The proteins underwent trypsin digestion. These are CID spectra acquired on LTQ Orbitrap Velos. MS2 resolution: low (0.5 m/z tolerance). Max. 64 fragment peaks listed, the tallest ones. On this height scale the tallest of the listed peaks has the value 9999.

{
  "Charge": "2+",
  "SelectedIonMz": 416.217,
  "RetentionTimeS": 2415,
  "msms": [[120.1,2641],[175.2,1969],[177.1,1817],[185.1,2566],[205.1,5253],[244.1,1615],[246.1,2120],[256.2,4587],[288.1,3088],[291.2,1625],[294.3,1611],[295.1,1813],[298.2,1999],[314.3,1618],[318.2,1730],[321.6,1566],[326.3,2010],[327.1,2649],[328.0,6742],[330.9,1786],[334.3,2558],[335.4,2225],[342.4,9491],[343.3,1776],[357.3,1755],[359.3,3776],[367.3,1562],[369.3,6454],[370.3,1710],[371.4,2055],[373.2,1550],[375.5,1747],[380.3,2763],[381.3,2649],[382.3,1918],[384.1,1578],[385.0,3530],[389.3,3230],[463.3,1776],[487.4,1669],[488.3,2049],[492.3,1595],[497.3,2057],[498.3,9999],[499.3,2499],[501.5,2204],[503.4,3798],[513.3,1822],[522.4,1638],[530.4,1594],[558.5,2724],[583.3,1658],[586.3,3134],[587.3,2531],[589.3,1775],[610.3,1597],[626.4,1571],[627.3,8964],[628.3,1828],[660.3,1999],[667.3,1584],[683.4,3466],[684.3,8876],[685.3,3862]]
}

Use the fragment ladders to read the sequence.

Precursor m/z = 416.217, charge = 2+, neutral mass = 830.419 Da.

y ladder as read from the C-terminus, with water plus a proton (19.018) as the base:
y 185.1: +166.1 = a gap of unknown composition
y 256.2: +71.1 = A
y 369.3: +113.1 = L/I
y 498.3: +129.0 = E
y 627.3: +129.0 = E
y 684.3: +57.0 = G
From the final y ion to the whole peptide (MH+): 147.1 = F

The steps fix FGEELA[166.1], where a mass stands for residues that they leave open. L is written for L/I.

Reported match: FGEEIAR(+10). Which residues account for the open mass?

R(+10) accounts for the 166.1 gap (calc. 166.109).
Calculated mass 830.416 Da; observed 830.419 Da.

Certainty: very high
Ion assignments:
177.1 → a2
185.1 → y1
205.1 → b2
256.2 → y2
314.3 → y5^2
369.3 → y3
370.3 → y3 iso1
498.3 → y4
499.3 → y4 iso1
610.3 → y5-NH3
627.3 → y5
628.3 → y5 iso1
684.3 → y6
685.3 → y6 iso1